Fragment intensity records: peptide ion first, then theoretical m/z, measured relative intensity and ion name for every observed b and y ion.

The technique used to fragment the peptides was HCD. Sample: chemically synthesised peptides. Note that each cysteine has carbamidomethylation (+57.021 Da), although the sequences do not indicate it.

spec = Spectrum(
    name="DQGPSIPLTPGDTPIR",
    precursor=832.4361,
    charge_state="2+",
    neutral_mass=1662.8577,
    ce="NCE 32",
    moz=[175.119, 244.093, 301.114, 385.256, 486.303, 598.283, 755.405, 856.452, 909.468, 1066.589, 1420.779],
    int=[77, 31, 15, 23, 157, 33, 164, 52, 23, 999, 24],
    ion=["y1", "b2", "b3", "y3", "y4", "b6", "y7", "y8", "b9", "y10", "y14"]
)

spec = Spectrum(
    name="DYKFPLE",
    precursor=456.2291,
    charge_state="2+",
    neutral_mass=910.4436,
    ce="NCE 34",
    moz=[148.060, 261.145, 277.634, 279.098, 326.160, 358.197, 382.703, 407.193, 505.266, 554.261, 633.361, 651.314, 764.398, 796.424],
    int=[999, 156, 22, 53, 125, 377, 8, 245, 119, 841, 174, 222, 73, 31],
    ion=["y1", "y2", "b4++", "b2", "b5++", "y3", "b6++", "b3", "y4", "b4", "y5", "b5", "b6", "y6"]
)

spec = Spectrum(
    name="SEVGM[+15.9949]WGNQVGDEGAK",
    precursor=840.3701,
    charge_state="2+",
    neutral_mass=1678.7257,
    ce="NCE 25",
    moz=[147.113, 217.082, 275.171, 404.214, 520.207, 576.262, 580.770, 654.288, 675.331, 682.799, 732.333, 917.432, 974.454, 1104.478, 1160.533, 1364.590],
    int=[198, 476, 168, 270, 269, 925, 162, 286, 539, 538, 929, 405, 999, 212, 987, 454],
    ion=["y1", "b2", "y3", "y4", "b5", "y6", "y11++", "y12++", "y7", "y13++", "y14++", "y9", "y10", "b10", "y11", "y13"]
)

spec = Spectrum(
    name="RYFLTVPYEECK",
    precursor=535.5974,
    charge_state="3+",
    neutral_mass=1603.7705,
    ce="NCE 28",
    moz=[147.113, 290.666, 307.143, 320.172, 341.190, 364.650, 390.724, 413.176, 436.186, 439.250, 462.710, 467.240, 565.229, 580.324, 681.372, 728.292, 780.440, 825.345, 924.413, 1025.461],
    int=[16, 5, 84, 7, 26, 3, 2, 999, 41, 6, 25, 70, 130, 93, 447, 193, 405, 815, 16, 6],
    ion=["y1", "b4++", "y2", "b2", "b5++", "y5++", "b6++", "y6++", "y3", "b7++", "y7++", "b3", "y4", "b4", "b5", "y5", "b6", "y6", "y7", "y8"]
)

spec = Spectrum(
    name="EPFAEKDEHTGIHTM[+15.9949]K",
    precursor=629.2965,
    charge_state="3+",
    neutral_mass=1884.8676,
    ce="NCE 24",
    moz=[147.113, 227.103, 294.148, 395.196, 402.208, 470.737, 532.255, 535.258, 542.241, 574.251, 592.765, 592.772, 621.275, 656.819, 702.360, 721.341, 756.859, 803.408, 817.373, 830.393, 870.388],
    int=[143, 76, 78, 142, 142, 129, 131, 999, 80, 41, 108, 108, 213, 244, 329, 232, 335, 345, 188, 346, 107],
    ion=["y1", "b2", "y2", "y3", "y7++", "y8++", "y4", "y9++", "b9++", "b5", "b10++", "y10++", "b11++", "y11++", "y6", "y12++", "y13++", "y7", "b7", "y14++", "b15++"]
)

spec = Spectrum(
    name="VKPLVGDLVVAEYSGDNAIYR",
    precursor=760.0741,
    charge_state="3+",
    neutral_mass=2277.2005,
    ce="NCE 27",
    moz=[175.119, 228.171, 338.182, 451.266, 461.292, 636.346, 751.373, 808.395, 822.508, 895.427, 921.577, 1020.645, 1058.490, 1091.682, 1187.533, 1220.725, 1258.570],
    int=[173, 125, 183, 87, 97, 247, 363, 693, 189, 999, 374, 149, 479, 114, 298, 232, 273],
    ion=["y1", "b2", "y2", "y3", "b9++", "y5", "y6", "y7", "b8", "y8", "b9", "b10", "y9", "b11", "y10", "b12", "y11"]
)

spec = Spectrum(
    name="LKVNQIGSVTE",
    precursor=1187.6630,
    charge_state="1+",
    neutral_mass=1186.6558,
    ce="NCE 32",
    moz=[583.356, 605.314, 696.440, 840.494, 939.562, 1040.610],
    int=[620, 209, 999, 415, 781, 441],
    ion=["b5", "y6", "b6", "b8", "b9", "b10"]
)

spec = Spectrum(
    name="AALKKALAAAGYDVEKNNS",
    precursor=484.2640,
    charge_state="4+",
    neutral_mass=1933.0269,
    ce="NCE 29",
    moz=[106.050, 143.081, 256.166, 296.140, 334.136, 345.674, 348.742, 384.261, 419.779, 455.298, 462.231, 512.355, 565.340, 572.321, 591.273, 622.854, 672.388, 690.342, 696.477, 736.909, 767.514, 800.956, 838.551, 909.588, 966.609],
    int=[150, 119, 60, 14, 34, 37, 19, 40, 35, 76, 122, 21, 160, 32, 329, 999, 48, 59, 62, 42, 72, 18, 47, 16, 39],
    ion=["y1", "b2", "b3", "y5++", "y3", "y6++", "b7++", "b4", "b9++", "b10++", "y4", "b5", "b12++", "b17+++", "y5", "b13++", "b14++", "y6", "b7", "b15++", "b8", "b16++", "b9", "b10", "b11"]
)